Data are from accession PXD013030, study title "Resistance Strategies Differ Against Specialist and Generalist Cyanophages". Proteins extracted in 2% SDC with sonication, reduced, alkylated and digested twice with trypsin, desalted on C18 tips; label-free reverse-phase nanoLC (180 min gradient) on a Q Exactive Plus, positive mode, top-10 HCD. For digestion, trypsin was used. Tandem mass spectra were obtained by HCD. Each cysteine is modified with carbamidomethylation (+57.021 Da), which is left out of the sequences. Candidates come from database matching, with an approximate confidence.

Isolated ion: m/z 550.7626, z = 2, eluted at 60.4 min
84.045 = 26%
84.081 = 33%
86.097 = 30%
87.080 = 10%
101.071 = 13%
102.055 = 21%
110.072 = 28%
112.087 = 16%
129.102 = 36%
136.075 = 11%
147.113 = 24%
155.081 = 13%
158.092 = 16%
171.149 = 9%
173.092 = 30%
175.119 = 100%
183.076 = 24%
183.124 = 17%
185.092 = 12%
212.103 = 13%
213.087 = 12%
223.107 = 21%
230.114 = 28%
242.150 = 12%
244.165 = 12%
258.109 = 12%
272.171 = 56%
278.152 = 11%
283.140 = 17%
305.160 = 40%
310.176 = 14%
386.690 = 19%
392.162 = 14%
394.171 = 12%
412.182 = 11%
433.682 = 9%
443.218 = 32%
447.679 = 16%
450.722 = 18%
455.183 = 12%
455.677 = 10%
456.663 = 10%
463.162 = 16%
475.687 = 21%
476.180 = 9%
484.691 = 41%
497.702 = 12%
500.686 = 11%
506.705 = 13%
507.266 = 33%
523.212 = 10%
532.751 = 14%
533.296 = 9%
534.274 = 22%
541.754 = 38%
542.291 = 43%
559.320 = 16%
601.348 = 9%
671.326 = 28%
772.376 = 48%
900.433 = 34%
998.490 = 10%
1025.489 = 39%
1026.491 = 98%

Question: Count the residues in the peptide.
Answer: 10 amino acid residues.

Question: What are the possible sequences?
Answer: EAGATEVHMR
Confidence: high, 99%
Other contenders: -

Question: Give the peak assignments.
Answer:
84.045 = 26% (imm. E-H2O)
84.081 = 33% (none)
86.097 = 30% (none)
87.080 = 10% (none)
101.071 = 13% (none)
102.055 = 21% (a1)
110.072 = 28% (imm. H)
112.087 = 16% (imm. R-NH3)
129.102 = 36% (none)
136.075 = 11% (none)
147.113 = 24% (none)
155.081 = 13% (none)
158.092 = 16% (y1-NH3)
171.149 = 9% (none)
173.092 = 30% (a2)
175.119 = 100% (y1)
183.076 = 24% (b2-H2O)
183.124 = 17% (none)
185.092 = 12% (none)
212.103 = 13% (none)
213.087 = 12% (none)
223.107 = 21% (none)
230.114 = 28% (a3)
242.150 = 12% (none)
244.165 = 12% (none)
258.109 = 12% (b3)
272.171 = 56% (none)
278.152 = 11% (none)
283.140 = 17% (none)
305.160 = 40% (none)
310.176 = 14% (none)
386.690 = 19% (y6 2+)
392.162 = 14% (none)
394.171 = 12% (none)
412.182 = 11% (b5-H2O)
433.682 = 9% (none)
443.218 = 32% (y3)
447.679 = 16% (none)
450.722 = 18% (y8 2+)
455.183 = 12% (none)
455.677 = 10% (none)
456.663 = 10% (none)
463.162 = 16% (none)
475.687 = 21% (none)
476.180 = 9% (none)
484.691 = 41% (none)
497.702 = 12% (none)
500.686 = 11% (none)
506.705 = 13% (none)
507.266 = 33% (none)
523.212 = 10% (none)
532.751 = 14% (none)
533.296 = 9% (none)
534.274 = 22% (none)
541.754 = 38% (precursor-H2O 2+)
542.291 = 43% (y4)
559.320 = 16% (none)
601.348 = 9% (none)
671.326 = 28% (y5)
772.376 = 48% (y6)
900.433 = 34% (y8)
998.490 = 10% (none)
1025.489 = 39% (none)
1026.491 = 98% (none)

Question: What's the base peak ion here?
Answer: Peak at m/z 175.119, assigned y1: the last residue (R), charge 1+.

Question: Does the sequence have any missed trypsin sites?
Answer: Count: 0.

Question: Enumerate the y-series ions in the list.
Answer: y1, y3, y4, y5, y6 and y8.